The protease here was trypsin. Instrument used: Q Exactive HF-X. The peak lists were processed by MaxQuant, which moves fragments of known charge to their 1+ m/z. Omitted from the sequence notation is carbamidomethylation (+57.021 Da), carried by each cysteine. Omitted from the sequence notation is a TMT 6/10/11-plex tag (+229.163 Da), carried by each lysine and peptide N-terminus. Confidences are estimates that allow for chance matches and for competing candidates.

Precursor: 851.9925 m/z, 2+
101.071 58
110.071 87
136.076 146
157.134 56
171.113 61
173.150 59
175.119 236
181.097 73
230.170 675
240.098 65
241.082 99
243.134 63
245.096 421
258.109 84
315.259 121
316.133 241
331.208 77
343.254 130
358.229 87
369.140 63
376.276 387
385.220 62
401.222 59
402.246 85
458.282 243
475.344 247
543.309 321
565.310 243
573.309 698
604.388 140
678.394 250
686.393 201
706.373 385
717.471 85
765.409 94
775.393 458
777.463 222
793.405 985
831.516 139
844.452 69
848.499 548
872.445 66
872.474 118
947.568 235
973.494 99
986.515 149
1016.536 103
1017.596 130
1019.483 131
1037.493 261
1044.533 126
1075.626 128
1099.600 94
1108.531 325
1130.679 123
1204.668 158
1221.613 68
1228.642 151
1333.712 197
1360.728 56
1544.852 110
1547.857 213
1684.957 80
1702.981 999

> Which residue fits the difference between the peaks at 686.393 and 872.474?
A difference of 186.081 is observed; it matches tryptophan (W), residue mass 186.079.

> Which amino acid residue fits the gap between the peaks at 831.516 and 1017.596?
It works out to 186.080, which fits tryptophan (W) (residue mass 186.079).

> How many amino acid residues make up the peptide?
A total of 10 residues.

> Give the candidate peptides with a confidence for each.
IDDIWNLEVK
Certainty: 0.99
Other candidates: none

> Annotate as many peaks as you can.
376.276: y1+
475.344: y2+
604.388: y3+
717.471: y4+
831.516: y5+
1017.596: y6+
1130.679: y7+
1360.728: y9+
343.254: b1+
458.282: b2+
573.309: b3+
686.393: b4+
872.474: b5+
986.515: b6+
1099.600: b7+
1228.642: b8+
315.259: a1+
1702.981: precursor+
230.170: cleaved tag

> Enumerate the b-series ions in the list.
b1, b2, b3, b4, b5, b6, b7 and b8.

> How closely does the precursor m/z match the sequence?
Expected m/z 851.9926; deviation -0.2 ppm.

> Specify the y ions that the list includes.
y1, y2, y3, y4, y5, y6, y7 and y9.

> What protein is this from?
Apolipoprotein B-100 (APOB, P04114), residues 3538 to 3547.